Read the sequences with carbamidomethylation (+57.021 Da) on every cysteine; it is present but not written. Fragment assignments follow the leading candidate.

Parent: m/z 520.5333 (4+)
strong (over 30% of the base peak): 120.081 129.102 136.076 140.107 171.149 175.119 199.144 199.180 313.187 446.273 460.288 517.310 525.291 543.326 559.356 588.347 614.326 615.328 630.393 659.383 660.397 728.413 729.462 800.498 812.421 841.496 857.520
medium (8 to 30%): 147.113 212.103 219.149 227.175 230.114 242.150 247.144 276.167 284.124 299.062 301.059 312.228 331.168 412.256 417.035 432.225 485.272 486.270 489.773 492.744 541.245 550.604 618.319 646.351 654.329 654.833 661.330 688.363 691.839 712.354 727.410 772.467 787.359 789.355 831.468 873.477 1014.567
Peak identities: y(1)+ +R at 175.119 | y(2)+ +T at 276.167 | y(3)+ +K[Propionyl] at 460.288 | y(4)+ +Q at 588.347 | y(5)+ +A at 659.383 | y(6)+ +L at 772.467 | y(8)+ +NQ at 1014.567 | y(11)++ +SHH at 688.363 | y(13)++ +TF at 812.421 | y(15)+++ +TQ at 618.319 | b(2)+ +LI at 227.175 | b(11)++ at 654.329 | a(2)+ at 199.180 | internal QLA at 313.187 | internal AQK[Propionyl]T at 485.272 | Imm-F at 120.081 | b(11)++ isotope at 654.833
Likeliest peptide: LITQTFSHHNQLAQK[Propionyl]TR
Conf.: very likely
PTMs: propionylation on K15
Formula: C91H147N29O27
Theoretical neutral mass: 2078.1021 Da
Precursor mass error: +0.9 ppm
Explained intensity: 31%
Cleavages seen: 10 of 16
From protein: Nuclear migration protein nudC (NUDC, Q9Y266)
Residues: 54-70
Organism: Homo sapiens

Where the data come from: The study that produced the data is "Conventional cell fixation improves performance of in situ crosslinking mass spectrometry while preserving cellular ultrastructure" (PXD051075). Species listed for the study: Escherichia coli and Homo sapiens. Conditions of this sample: strain: A549; material: cells; treatment: no fixation; dose: 1 mM labeling reagent; time: 30 min labeling; medium: Ham's F-12K with 10% FBS. Proteolysis: trypsin. Instrument and fragmentation method: Orbitrap Eclipse, HCD.